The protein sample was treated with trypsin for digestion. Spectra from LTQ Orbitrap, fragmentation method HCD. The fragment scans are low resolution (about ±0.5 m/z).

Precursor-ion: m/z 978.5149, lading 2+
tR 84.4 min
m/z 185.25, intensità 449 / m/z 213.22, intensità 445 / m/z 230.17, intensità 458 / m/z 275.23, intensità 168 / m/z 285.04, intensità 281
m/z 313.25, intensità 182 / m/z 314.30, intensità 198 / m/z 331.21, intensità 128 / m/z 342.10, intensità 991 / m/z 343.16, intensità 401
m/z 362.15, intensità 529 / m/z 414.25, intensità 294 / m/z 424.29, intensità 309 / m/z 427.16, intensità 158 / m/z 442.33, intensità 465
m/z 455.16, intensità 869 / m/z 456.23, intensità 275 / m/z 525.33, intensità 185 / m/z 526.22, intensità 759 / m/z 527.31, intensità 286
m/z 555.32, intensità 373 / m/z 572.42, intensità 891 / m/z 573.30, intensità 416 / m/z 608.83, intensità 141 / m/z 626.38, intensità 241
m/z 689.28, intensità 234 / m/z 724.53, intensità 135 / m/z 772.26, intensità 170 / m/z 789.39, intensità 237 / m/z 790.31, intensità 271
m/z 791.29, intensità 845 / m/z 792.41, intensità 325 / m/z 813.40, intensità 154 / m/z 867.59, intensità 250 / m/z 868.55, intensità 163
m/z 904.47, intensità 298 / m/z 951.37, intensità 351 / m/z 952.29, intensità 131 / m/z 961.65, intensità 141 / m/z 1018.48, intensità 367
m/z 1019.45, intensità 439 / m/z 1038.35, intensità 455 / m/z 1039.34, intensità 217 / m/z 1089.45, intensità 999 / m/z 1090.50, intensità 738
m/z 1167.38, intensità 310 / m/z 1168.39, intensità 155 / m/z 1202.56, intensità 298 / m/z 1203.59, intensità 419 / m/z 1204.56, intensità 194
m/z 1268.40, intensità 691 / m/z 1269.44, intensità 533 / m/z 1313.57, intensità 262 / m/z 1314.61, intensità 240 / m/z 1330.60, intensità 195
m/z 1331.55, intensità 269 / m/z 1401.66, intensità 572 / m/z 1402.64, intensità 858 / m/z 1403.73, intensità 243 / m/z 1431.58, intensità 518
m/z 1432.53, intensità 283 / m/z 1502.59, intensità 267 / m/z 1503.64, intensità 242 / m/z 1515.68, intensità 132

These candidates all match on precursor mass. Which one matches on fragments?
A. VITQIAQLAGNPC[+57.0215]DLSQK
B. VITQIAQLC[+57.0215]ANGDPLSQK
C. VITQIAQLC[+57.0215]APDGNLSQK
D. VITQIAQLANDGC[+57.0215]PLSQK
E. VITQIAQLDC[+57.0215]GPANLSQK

Choice D (VITQIAQLANDGC[+57.0215]PLSQK). Matches among the b and y ions: 14 for A, 14 for B, 12 for C, 17 for D and 12 for E.

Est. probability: 99%
Labelled peaks: a2 (185.25), b2 (213.22), y2 (275.23), b3 (314.30), y3 (362.15), a4 (414.25), b4-H2O (424.29), b4 (442.33), b5 (555.32), y5 (572.42), y5 isotope (573.30), b6 (626.38), y7-NH3 (772.26), y7 (789.39), b8 (867.59), b8 isotope (868.55), y8 (904.47), y9 (1018.48), y10 (1089.45), y10 isotope (1090.50), y11 (1202.56), y12-NH3 (1313.57), y12-NH3 isotope (1314.61), y12 (1330.60), y13 (1401.66)